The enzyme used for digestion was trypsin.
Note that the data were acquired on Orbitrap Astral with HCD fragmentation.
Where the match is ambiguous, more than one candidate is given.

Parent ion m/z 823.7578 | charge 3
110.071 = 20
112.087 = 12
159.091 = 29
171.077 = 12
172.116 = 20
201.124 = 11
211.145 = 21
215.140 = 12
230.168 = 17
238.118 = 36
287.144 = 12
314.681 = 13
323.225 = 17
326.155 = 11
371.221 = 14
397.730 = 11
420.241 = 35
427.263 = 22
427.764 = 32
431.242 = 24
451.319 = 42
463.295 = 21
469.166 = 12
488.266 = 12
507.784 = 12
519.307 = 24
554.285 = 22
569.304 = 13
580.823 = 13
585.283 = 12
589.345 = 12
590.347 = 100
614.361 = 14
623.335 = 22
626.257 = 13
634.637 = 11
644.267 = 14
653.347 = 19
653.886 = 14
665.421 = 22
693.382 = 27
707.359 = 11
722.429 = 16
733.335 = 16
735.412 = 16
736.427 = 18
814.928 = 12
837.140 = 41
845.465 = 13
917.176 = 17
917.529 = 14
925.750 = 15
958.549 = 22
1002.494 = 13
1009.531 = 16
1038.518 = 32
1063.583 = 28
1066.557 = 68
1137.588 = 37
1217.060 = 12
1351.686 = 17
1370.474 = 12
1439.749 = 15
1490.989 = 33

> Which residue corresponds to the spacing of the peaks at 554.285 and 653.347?
For a gap of 99.062, the match is valine (V), with residue mass 99.068.

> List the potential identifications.
  (+304.21)-DVAPGTLC(+57.02)DVAGWGIVNHAGR (confidence 0.99)

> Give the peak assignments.
110.071,imm. H
112.087,imm. R-NH3
159.091,imm. W
420.241,b1
519.307,b2
554.285,y5
569.304,y11^2
590.347,b3
644.267,int. PGTLC(+57.02)D
653.347,y6
845.465,b6
958.549,b7
1009.531,y9
1066.557,y10
1137.588,y11
1351.686,y13

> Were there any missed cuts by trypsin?
No.

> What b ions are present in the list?
b1, b2, b3, b6 and b7.

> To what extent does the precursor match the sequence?
The m/z should be 823.7591 in theory, so the error is -1.6 ppm.